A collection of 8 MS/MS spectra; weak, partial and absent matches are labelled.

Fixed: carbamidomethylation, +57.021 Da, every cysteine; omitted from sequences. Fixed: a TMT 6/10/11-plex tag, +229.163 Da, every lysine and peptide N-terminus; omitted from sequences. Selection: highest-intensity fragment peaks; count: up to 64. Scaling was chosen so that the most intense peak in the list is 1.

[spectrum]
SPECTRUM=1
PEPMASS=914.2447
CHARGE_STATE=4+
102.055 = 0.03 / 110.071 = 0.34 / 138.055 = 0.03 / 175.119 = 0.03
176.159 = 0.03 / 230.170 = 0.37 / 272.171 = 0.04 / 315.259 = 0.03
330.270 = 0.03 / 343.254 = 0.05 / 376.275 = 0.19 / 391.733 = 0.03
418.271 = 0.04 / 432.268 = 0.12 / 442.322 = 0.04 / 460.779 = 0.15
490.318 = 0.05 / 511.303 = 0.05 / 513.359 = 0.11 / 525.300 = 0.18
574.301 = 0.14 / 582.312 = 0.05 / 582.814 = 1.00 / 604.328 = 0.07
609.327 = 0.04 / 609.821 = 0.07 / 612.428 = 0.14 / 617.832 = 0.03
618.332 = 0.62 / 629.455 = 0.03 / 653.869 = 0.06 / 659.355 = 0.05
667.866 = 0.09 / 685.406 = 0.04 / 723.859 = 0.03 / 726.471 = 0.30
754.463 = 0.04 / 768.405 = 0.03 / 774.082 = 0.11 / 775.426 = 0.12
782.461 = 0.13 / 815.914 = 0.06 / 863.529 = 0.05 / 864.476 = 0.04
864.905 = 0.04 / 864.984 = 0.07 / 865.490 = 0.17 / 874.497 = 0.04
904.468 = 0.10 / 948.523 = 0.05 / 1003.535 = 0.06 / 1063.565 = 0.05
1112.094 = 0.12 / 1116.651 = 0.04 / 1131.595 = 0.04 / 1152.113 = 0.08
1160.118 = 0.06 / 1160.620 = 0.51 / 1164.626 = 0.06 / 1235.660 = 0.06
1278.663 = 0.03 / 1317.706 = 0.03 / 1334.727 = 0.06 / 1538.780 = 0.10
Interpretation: IVAVNHGEDAVPPTEKPYFQVEGNNNK
Reliability: very high
PTMs: only the fixed ones | Theoretical neutral mass: 3652.9458 Da | Precursor error: +1.1 ppm | Share of listed intensity explained: 84% | Bond coverage: 22 of 26
Explained peaks: 376.275 y1, 490.318 y2, 775.426 y5, 904.468 y6, 1003.535 y7, 1131.595 y8, 1278.663 y9, 1538.780 y11, 948.523 y12^2, 1063.565 y14^2, 1112.094 y15^2, 1160.620 y16^2, 774.082 y16^3, 343.254 b1, 442.322 b2, 513.359 b3, 612.428 b4, 726.471 b5, 863.529 b6, 432.268 b6^2, 460.779 b7^2, 525.300 b8^2, 1164.626 b9, 582.814 b9^2, 1235.660 b10, 618.332 b10^2, 1334.727 b11, 667.866 b11^2, 1152.113 y16-17^2, 574.301 b9-17^2, 609.327 b10-18^2, 609.821 b10-17^2, 1317.706 b11-17, 659.355 b11-17^2, 315.259 a1, 685.406 internal PTEK, 782.461 internal PPTEK, 102.055 E immonium, 110.071 H immonium, 230.170 tag ion

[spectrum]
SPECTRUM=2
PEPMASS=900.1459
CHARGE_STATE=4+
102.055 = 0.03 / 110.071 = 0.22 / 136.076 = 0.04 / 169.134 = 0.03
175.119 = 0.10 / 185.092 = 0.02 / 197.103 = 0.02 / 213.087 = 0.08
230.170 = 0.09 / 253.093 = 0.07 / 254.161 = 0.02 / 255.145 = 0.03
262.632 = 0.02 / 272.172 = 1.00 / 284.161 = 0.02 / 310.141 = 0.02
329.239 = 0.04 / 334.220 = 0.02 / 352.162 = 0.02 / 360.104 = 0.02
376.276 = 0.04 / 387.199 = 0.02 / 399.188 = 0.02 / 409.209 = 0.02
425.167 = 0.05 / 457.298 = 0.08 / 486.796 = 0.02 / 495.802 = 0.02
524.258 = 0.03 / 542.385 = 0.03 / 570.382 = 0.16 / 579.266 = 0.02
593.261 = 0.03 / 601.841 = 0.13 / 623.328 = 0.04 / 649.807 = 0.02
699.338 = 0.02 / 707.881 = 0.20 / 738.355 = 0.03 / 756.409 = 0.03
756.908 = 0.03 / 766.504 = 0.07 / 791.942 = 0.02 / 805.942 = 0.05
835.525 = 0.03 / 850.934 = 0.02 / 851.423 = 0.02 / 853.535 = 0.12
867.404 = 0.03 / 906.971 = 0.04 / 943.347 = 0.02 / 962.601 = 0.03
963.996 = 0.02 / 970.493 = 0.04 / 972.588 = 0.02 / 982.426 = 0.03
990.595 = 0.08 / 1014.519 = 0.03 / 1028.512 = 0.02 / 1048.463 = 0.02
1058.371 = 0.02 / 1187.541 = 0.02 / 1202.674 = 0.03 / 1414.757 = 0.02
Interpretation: VQIPVSHPDPDPVSDNEDDSY(ph)DEDVHDPR
Reliability: moderate
Other candidates: VQIPVSHPDPDPVSDNEDDS(ph)YDEDVHDPR (very low)
Explained peaks (top candidate): 175.119 y1, 272.172 y2, 387.199 y3, 524.258 y4, 262.632 y4^2, 623.328 y5, 738.355 y6, 867.404 y7, 982.426 y8, 329.239 b1, 457.298 b2, 570.382 b3, 766.504 b5, 853.535 b6, 990.595 b7, 495.802 b7^2, 1202.674 b9, 601.841 b9^2, 1414.757 b11, 707.881 b11^2, 756.409 b12^2, 805.942 b13^2, 906.971 b15^2, 963.996 b16^2, 1028.512 b17^2, 254.161 y2-18, 255.145 y2-17, 835.525 b6-18, 972.588 b7-18, 486.796 b7-18^2, 542.385 a3, 962.601 a7, 185.092 internal PD-28, 213.087 internal PD, 253.093 internal HD, 284.161 internal PVS, 310.141 internal PDP, 352.162 internal DVH, 360.104 internal EDD, 399.188 internal DPVS, 409.209 internal PDPV, 425.167 internal PDPD, 102.055 E immonium, 110.071 H immonium, 136.076 Y immonium, 230.170 tag ion, 756.908 b12^2 iso1

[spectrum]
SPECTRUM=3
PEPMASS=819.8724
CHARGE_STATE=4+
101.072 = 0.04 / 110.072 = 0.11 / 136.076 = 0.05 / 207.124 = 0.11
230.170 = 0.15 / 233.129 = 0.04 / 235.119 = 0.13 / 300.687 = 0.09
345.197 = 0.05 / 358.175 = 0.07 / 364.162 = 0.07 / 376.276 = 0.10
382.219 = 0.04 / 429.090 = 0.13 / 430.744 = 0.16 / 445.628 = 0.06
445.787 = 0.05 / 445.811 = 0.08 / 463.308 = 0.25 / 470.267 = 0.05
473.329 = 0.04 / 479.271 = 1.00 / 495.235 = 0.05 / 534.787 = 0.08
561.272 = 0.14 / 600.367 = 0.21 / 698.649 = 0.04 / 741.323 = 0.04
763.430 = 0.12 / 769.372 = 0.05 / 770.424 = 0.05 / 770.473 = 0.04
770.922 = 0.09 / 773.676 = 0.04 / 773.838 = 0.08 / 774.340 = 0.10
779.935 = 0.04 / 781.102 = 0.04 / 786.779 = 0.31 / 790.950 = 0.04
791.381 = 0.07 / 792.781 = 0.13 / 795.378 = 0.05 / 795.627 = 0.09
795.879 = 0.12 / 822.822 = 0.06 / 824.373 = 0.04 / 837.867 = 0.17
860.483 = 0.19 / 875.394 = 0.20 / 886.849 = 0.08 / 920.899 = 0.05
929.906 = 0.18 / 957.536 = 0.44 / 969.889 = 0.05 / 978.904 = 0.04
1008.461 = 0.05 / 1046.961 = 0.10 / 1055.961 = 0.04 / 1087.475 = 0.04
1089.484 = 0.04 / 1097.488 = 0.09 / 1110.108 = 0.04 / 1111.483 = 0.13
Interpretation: DTDSTGS(ph)PDRDGMQPSPHEPPYHSK
Reliability: moderate
Other candidates: DTDS(ph)TGSPDRDGMQPSPHEPPYHSK (very low); DTDST(ph)GSPDRDGMQPSPHEPPYHSK (very low)
Explained peaks (top candidate): 376.276 y1, 463.308 y2, 600.367 y3, 300.687 y3^2, 763.430 y4, 382.219 y4^2, 860.483 y5, 430.744 y5^2, 957.536 y6, 479.271 y6^2, 824.373 y19^3, 345.197 b1, 561.272 b3, 822.822 b13^2, 886.849 b14^2, 978.904 b16^2, 470.267 y6-18^2, 534.787 y7-18^2, 875.394 b7-98, 1087.475 b9-98, 773.838 b13-98^2, 837.867 b14-98^2, 929.906 b16-98^2, 969.889 b16-18^2, 1046.961 b18-98^2, 1111.483 b19-98^2, 795.378 p-98^4, 207.124 internal PH-28, 235.119 internal PH, 358.175 internal PPY, 364.162 internal PHE, 495.235 internal PPYH, 101.072 Q immonium, 110.072 H immonium, 136.076 Y immonium, 230.170 tag ion, 774.340 b13-98^2 iso1, 795.627 p-98^4 iso1, 795.879 p-98^4 iso2

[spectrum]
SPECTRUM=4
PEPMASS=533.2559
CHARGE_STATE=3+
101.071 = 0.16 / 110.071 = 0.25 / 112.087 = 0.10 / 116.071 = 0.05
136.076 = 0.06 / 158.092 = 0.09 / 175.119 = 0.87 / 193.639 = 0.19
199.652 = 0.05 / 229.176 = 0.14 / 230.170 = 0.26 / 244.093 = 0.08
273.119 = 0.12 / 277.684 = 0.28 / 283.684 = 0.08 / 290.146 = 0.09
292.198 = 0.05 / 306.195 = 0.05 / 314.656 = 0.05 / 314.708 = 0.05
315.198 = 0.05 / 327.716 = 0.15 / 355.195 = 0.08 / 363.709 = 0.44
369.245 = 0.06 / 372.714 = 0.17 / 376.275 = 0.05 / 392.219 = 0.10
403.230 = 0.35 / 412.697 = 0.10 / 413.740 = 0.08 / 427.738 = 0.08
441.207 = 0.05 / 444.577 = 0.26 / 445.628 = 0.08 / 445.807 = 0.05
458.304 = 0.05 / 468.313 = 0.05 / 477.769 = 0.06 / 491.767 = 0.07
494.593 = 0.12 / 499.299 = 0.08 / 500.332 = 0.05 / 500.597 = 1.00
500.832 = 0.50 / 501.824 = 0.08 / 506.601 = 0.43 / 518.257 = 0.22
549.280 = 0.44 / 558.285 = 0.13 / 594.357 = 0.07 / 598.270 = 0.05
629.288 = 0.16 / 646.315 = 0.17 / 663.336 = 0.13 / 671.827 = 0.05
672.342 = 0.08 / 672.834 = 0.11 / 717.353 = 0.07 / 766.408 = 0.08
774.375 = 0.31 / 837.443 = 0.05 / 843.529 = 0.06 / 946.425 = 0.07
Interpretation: RVS(ph)GDGAQDLDR
Reliability: very high
PTMs: phosphorylation on S3 | Theoretical neutral mass: 1596.7460 Da | Precursor error: -0.1 ppm | Share of listed intensity explained: 62% | Bond coverage: 9 of 11
Explained peaks: 175.119 y1, 290.146 y2, 403.230 y3, 518.257 y4, 646.315 y5, 717.353 y6, 774.375 y7, 946.425 y9, 193.639 b1^2, 412.697 b5^2, 441.207 b6^2, 598.270 b9^2, 158.092 y1-17, 273.119 y2-17, 629.288 y5-17, 314.656 y5-18^2, 468.313 b2-17, 277.684 b3-98^2, 306.195 b4-98^2, 363.709 b5-98^2, 392.219 b6-98^2, 427.738 b7-98^2, 491.767 b8-98^2, 549.280 b9-98^2, 663.336 b11-98^2, 500.597 p-98^3, 244.093 internal QD, 101.071 Q immonium, 112.087 R-17 immonium, 230.170 tag ion

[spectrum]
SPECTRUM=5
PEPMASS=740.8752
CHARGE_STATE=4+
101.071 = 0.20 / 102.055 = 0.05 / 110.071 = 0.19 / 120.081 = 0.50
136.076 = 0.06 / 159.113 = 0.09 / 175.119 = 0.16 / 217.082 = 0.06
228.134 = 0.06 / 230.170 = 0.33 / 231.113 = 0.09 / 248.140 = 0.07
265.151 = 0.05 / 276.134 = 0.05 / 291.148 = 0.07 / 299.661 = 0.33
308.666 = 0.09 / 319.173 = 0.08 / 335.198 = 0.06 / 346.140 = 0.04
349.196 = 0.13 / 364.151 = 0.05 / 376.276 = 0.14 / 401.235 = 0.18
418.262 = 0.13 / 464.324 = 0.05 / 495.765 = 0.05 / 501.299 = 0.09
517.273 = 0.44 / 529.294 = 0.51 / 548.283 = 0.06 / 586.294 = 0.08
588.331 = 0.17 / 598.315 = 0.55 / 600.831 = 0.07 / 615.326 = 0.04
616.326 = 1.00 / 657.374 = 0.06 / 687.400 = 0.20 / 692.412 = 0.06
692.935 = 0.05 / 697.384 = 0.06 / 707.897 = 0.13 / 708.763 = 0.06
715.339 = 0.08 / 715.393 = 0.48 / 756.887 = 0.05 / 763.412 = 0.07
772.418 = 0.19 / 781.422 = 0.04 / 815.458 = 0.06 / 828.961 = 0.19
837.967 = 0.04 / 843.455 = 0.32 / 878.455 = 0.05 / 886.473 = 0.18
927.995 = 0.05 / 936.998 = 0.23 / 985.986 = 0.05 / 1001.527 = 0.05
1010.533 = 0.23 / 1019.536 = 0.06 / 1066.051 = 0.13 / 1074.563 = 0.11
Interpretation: GGGQSVQFTDIETLKQES(ph)PTGSR
Reliability: very high
PTMs: phosphorylation on S18 | Theoretical neutral mass: 2959.4694 Da | Precursor error: +0.8 ppm | Share of listed intensity explained: 76% | Bond coverage: 10 of 22
Explained peaks: 175.119 y1, 319.173 y3, 517.273 y5, 756.887 y11^2, 985.986 y15^2, 401.235 b3, 529.294 b4, 616.326 b5, 715.393 b6, 843.455 b7, 586.294 y6-98, 715.339 y7-98, 600.831 y9-98^2, 657.374 y10-98^2, 707.897 y11-98^2, 772.418 y12-98^2, 828.961 y13-98^2, 886.473 y14-98^2, 936.998 y15-98^2, 1010.533 y16-98^2, 1074.563 y17-98^2, 598.315 b5-18, 697.384 b6-18, 501.299 a4, 588.331 a5, 687.400 a6, 815.458 a7, 217.082 internal TD, 228.134 internal VQ, 248.140 internal QF-28, 276.134 internal QF, 346.140 internal FTD-18, 364.151 internal FTD, 101.071 Q immonium, 102.055 E immonium, 120.081 F immonium, 230.170 tag ion

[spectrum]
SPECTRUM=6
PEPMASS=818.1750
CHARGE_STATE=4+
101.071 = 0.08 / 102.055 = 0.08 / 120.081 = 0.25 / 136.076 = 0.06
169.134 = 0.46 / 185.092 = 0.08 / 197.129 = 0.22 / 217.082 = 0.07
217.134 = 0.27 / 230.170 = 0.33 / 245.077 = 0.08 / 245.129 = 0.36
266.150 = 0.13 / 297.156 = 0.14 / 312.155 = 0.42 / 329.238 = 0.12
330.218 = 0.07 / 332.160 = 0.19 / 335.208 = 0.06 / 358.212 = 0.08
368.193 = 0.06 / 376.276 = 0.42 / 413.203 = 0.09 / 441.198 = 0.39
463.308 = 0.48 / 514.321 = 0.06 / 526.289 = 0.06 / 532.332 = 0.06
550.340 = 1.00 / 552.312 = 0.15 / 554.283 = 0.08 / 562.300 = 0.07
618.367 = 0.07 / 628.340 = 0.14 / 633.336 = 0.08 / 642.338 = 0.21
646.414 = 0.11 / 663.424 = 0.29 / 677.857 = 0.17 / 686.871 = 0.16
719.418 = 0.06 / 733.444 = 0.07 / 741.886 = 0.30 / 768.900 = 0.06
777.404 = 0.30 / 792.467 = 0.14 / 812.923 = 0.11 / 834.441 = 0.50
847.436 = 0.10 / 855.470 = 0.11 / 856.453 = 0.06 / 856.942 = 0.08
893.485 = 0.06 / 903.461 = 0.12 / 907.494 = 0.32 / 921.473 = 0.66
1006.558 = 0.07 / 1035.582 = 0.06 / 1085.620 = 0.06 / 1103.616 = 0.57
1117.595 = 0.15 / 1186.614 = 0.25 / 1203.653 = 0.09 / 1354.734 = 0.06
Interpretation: VSTTTDSPVS(ph)PAQAASPFIPVDELSSK
Reliability: very high
PTMs: phosphorylation on S10 | Theoretical neutral mass: 3268.6522 Da | Precursor error: +5.7 ppm | Share of listed intensity explained: 75% | Bond coverage: 14 of 26
Explained peaks: 376.276 y1, 463.308 y2, 550.340 y3, 663.424 y4, 792.467 y5, 907.494 y6, 1006.558 y7, 1103.616 y8, 552.312 y8^2, 329.238 b1, 618.367 b4, 719.418 b5, 834.441 b6, 921.473 b7, 1117.595 b9, 532.332 y3-18, 903.461 b7-18, 1186.614 b10-98, 169.134 internal PV-28, 185.092 internal SP, 197.129 internal PV, 217.082 internal TD, 217.134 internal PF-28, 245.077 internal DE, 245.129 internal PF, 297.156 internal PAQ, 312.155 internal PVD, 332.160 internal SPF, 358.212 internal PFI, 368.193 internal PAQA, 441.198 internal PVDE, 554.283 internal PVDEL, 101.071 Q immonium, 102.055 E immonium, 120.081 F immonium, 230.170 tag ion

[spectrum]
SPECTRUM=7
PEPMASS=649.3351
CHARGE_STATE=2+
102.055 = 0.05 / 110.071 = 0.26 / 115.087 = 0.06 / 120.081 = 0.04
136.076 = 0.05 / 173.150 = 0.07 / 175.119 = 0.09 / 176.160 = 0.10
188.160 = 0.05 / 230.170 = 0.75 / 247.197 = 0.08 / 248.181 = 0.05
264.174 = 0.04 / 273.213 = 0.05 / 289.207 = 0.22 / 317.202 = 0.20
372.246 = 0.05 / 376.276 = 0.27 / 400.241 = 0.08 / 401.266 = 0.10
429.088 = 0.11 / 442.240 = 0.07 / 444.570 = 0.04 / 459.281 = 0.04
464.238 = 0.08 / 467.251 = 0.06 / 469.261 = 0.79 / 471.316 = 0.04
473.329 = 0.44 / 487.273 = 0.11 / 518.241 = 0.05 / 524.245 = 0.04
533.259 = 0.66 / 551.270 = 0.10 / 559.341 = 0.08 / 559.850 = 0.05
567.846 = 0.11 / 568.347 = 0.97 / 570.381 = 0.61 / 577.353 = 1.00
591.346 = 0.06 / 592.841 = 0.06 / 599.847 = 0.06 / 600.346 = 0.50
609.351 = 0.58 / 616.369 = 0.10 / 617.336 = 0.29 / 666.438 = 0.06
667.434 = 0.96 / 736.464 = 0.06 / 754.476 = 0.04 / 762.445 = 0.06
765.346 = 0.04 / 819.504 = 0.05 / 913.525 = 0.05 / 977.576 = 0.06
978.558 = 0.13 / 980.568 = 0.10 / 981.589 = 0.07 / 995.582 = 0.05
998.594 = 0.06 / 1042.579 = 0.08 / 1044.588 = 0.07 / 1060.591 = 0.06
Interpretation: SM(ox)S(ph)PPPK
Reliability: very high
PTMs: oxidation on M2 and phosphorylation on S3 | Theoretical neutral mass: 1296.6555 Da | Precursor error: +0.1 ppm | Share of listed intensity explained: 43% | Bond coverage: 6 of 6
Explained peaks: 376.276 y1, 473.329 y2, 570.381 y3, 667.434 y4, 317.202 b1, 464.238 b2, 400.241 b2-64, 533.259 b3-98, 289.207 a1, 600.346 p-98^2, 617.336 p-64^2, 230.170 tag ion

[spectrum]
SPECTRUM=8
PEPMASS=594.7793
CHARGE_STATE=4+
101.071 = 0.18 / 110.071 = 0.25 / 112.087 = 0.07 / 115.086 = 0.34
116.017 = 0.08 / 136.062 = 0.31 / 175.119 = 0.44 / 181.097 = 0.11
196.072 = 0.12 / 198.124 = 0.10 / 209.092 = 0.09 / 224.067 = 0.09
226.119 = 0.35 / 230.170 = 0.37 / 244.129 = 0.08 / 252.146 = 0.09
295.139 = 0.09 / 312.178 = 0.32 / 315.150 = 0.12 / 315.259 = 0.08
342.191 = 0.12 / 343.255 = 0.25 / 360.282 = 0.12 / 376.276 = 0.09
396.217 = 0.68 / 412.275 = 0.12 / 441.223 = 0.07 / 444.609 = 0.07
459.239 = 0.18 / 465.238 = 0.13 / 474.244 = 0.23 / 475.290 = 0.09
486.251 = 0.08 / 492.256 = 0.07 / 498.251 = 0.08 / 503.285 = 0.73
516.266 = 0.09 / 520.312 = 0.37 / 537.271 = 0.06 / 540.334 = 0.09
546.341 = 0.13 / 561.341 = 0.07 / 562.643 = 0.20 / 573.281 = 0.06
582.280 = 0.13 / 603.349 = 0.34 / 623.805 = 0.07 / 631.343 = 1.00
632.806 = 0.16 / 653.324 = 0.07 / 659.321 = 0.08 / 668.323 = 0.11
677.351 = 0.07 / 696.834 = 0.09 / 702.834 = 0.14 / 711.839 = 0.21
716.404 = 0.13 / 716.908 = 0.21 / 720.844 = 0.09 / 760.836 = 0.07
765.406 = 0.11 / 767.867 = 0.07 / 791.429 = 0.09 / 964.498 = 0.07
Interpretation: LCQPQSATTDSS(ph)PPREHR
Reliability: moderate
Other candidates: LCQPQSATTDS(ph)SPPREHR (very low)
Explained peaks (top candidate): 175.119 y1, 312.178 y2, 441.223 y3, 791.429 y6, 396.217 y6^2, 343.255 b1, 503.285 b2, 631.343 b3, 677.351 y5-17, 474.244 y8-98^2, 582.280 y10-98^2, 632.806 y11-98^2, 668.323 y12-98^2, 711.839 y13-98^2, 315.259 a1, 475.290 a2, 603.349 a3, 198.124 internal QP-28, 226.119 internal QP, 101.071 Q immonium, 110.071 H immonium, 112.087 R-17 immonium, 230.170 tag ion

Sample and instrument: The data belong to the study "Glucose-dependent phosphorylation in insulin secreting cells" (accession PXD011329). The sample originates from Rattus norvegicus. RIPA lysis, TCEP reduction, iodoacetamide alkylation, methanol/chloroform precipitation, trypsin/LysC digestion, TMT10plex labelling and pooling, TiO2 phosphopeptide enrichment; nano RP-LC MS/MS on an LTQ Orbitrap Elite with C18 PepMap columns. Enzymatic digestion was performed using trypsin. These spectra were measured on LTQ Orbitrap Elite.